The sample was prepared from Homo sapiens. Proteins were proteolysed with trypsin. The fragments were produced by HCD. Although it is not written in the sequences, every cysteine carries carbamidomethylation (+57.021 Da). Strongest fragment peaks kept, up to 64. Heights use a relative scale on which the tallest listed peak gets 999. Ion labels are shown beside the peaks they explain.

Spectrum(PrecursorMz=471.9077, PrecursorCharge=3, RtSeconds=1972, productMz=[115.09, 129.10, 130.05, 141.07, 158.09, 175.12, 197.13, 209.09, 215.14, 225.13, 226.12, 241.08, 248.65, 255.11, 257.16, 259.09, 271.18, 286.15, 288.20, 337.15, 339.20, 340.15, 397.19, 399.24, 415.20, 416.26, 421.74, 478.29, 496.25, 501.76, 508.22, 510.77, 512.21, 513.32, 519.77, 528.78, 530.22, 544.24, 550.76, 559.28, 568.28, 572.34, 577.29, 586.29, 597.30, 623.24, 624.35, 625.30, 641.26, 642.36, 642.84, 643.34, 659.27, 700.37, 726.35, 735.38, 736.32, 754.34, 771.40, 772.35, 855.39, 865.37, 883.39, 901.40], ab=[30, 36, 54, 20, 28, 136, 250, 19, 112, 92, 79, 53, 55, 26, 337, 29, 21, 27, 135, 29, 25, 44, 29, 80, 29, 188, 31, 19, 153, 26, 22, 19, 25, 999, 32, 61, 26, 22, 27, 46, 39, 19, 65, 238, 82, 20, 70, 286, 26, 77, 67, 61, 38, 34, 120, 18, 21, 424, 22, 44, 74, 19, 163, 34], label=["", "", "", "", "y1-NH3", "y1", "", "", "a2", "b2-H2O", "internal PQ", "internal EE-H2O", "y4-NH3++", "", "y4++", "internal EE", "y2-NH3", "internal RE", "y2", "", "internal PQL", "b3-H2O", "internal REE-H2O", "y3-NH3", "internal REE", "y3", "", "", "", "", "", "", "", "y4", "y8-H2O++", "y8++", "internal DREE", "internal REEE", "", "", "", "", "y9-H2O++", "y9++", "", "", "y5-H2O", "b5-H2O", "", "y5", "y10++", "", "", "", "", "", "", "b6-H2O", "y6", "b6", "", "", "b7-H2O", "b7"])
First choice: ELDREEEPQLR
Assignment confidence: confident
Also possible: nothing close
Modified residues: none
Formula: C58H96N18O23
Bonds covered: 9 of 10
Source protein: Protocadherin beta-16 (PCDHB16, Q9NRJ7)
Residues: 199-209
Taxon: Homo sapiens